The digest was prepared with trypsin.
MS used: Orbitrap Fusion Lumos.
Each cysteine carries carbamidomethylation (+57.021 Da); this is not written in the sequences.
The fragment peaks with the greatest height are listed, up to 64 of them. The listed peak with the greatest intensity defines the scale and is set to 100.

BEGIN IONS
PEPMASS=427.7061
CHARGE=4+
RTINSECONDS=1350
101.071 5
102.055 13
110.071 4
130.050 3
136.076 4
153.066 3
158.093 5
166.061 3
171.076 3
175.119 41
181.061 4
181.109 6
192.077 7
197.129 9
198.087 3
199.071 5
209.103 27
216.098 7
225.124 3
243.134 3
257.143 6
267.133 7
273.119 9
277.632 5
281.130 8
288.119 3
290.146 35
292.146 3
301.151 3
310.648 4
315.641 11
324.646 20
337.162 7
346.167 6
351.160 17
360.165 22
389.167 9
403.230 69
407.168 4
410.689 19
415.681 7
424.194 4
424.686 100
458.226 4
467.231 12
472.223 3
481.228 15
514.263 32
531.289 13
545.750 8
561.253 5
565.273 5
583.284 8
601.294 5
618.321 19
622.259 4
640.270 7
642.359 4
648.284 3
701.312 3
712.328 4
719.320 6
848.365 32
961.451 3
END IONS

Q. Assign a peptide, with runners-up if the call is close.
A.
1. AHQSHSAEIESQIDR | 0.99

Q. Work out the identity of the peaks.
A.
m/z 175.119: y(1)
m/z 290.146: y(2)
m/z 403.230: y(3)
m/z 531.289: y(4)
m/z 618.321: y(5)
m/z 209.103: b(2)
m/z 337.162: b(3)
m/z 424.194: b(4)
m/z 561.253: b(5)
m/z 281.130: b(5)^2
m/z 648.284: b(6)
m/z 324.646: b(6)^2
m/z 719.320: b(7)
m/z 360.165: b(7)^2
m/z 848.365: b(8)
m/z 424.686: b(8)^2
m/z 961.451: b(9)
m/z 481.228: b(9)^2
m/z 545.750: b(10)^2
m/z 158.093: y(1)-NH3
m/z 273.119: y(2)-NH3
m/z 514.263: y(4)-NH3
m/z 257.143: y(4)-H2O^2
m/z 601.294: y(5)-NH3
m/z 301.151: y(5)-NH3^2
m/z 565.273: y(10)-H2O^2
m/z 407.168: b(4)-NH3
m/z 315.641: b(6)-H2O^2
m/z 701.312: b(7)-H2O
m/z 351.160: b(7)-H2O^2
m/z 415.681: b(8)-H2O^2
m/z 472.223: b(9)-H2O^2
m/z 181.109: a(2)
m/z 198.087: int. QS-H2O
m/z 216.098: int. QS
m/z 225.124: int. EI-H2O
m/z 243.134: int. EI
m/z 288.119: int. SAE
m/z 458.226: int. IESQ
m/z 101.071: immonium Q
m/z 102.055: immonium E
m/z 110.071: immonium H

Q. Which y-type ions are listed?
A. y1, y2, y3, y4 and y5.

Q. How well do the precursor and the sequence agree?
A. The expected m/z is 427.7066, making the error -1.1 ppm.

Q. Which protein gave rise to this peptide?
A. Suppressor of IKBKE 1 (SIKE1, Q9BRV8), residues 130 to 144.